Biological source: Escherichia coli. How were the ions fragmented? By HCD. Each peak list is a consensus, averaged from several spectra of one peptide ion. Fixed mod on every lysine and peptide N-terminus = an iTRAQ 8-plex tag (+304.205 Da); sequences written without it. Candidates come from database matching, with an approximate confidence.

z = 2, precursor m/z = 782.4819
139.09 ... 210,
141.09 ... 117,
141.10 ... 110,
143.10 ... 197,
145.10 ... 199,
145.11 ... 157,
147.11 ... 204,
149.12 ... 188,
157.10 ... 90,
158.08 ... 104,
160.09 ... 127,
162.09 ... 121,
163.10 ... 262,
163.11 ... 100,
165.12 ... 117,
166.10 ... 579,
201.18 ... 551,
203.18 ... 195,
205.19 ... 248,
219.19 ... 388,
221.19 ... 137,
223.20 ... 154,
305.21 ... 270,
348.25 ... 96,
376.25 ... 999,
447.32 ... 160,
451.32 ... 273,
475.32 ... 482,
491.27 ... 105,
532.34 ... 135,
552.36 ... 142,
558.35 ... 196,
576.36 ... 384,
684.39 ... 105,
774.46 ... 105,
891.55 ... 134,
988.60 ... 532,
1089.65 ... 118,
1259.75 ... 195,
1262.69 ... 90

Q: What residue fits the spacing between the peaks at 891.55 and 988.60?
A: The gap comes to 97.05. The residue that fits is proline (P), residue mass 97.05.

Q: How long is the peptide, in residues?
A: Residue count: 9.

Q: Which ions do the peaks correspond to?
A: 451.32 is y1, 552.36 is y2, 891.55 is y5, 988.60 is y6, 1089.65 is y7, 376.25 is b1, 475.32 is b2, 576.36 is b3, 558.35 is b3-H2O, 348.25 is a1, 447.32 is a2, 305.21 is whole tag

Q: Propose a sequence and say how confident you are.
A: AVTPPELTK [0.99]

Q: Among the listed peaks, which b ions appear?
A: b1, b2 and b3.